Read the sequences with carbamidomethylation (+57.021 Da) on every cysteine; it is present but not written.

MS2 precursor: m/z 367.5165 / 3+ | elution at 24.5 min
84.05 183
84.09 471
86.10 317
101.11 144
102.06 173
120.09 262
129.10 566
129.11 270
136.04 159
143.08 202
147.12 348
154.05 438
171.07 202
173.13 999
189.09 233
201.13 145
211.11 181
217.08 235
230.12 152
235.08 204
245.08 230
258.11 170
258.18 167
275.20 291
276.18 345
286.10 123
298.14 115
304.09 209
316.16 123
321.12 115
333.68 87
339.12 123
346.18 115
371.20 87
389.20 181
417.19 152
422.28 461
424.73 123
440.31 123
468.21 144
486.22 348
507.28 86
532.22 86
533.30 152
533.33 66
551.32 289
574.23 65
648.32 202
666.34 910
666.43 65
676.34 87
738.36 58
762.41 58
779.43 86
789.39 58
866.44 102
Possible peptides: {"SM(ox)SIDEFKK": "99%"}
Elemental formula: C47H77N11O17S
Theoretical neutral mass: 1099.5220 Da
Precursor error: +5.2 ppm
Share of listed intensity explained: 36%
Bond coverage: 6 of 8
Stretches of unproven order: S1-M2
Ions assigned: immonium E-18 = 84.05; y1-18 = 129.10; b2 = 235.08; y2-17 = 258.18; y2 = 275.20; b3-18 = 304.09; y5^2 = 333.68; y3 = 422.28; y7-18^2 = 424.73; b5-64 = 486.22; y4-18 = 533.30; y4 = 551.32; y5-18 = 648.32; y5 = 666.34; y6-17 = 762.41; y6 = 779.43

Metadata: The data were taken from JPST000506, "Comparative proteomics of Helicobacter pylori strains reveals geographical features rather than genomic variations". The proteins had been digested by trypsin.